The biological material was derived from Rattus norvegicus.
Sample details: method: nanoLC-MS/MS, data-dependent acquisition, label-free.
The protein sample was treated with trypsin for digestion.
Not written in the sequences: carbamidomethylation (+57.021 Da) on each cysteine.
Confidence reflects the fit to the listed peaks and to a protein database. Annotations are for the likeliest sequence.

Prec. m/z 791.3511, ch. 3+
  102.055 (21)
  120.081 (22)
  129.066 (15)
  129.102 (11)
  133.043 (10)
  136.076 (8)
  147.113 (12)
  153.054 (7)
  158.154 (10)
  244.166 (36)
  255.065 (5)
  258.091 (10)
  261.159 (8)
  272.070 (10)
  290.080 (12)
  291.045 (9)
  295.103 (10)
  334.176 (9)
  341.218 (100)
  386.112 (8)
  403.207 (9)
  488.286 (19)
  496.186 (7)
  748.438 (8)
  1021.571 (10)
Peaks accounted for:
| m/z | ion |
|---|---|
| 147.113 | y1+ +K |
| 244.166 | y2+ +P |
| 341.218 | y3+ +P |
| 488.286 | y4+ +F |
| 748.438 | y6+ +FI |
| 1021.571 | y9+ +SSV |
| 290.080 | b2+ +EC |
| 129.102 | y1-H2O+ |
| 272.070 | b2-H2O+ |
| 386.112 | b3-H2O+ |
| 102.055 | a1+ |
| 258.091 | PC internal |
| 261.159 | FI internal |
| 334.176 | SVF internal |
| 120.081 | immonium F |
| 133.043 | immonium C(cam) |
Candidates, best first:
  ECNPCGCTGSEVSSVFIFPPK (strong, 90%)
Precursor mass error: +1.3 ppm | Bonds covered: 7 of 20 | Neutral mass: 2371.031 Da | Order not shown by the fragments: E1-C2, N3-V12, S13-V15, F16-I17